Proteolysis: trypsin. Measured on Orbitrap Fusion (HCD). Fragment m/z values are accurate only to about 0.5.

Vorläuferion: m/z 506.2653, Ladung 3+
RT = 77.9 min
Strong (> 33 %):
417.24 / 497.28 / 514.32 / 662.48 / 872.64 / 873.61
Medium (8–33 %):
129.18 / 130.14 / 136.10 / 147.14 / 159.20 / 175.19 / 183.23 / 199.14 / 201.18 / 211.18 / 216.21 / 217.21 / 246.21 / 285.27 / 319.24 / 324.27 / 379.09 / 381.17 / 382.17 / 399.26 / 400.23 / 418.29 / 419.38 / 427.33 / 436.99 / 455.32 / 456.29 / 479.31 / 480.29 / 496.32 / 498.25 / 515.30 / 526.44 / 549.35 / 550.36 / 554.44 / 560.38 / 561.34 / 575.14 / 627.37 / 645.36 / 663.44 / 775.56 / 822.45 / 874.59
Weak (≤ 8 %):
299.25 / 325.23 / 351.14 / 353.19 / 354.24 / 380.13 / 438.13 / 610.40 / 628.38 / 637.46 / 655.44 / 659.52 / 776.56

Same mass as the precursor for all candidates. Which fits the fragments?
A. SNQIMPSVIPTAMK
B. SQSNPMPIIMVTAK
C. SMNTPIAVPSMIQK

Choice B, SQSNPMPIIMVTAK.

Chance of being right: 99%
Fragment ions: y1-H2O = 129.18; y1-NH3 = 130.14; y1 = 147.14; b2-NH3 = 199.14; y2-NH3 = 201.18; b2 = 216.21; y3 = 319.24; b4-H2O = 399.26; b4 = 417.24; y4 = 418.29; y4 13C = 419.38; y8 2+ = 436.99; b5-H2O = 496.32; b5-NH3 = 497.28; b5-NH3 13C = 498.25; b5 = 514.32; b5 13C = 515.30; y5 = 549.35; b6-H2O = 627.37; b6 = 645.36; y6 = 662.48; y6 13C = 663.44; y7 = 775.56; y7 13C = 776.56; y8 = 872.64; y8 13C = 873.61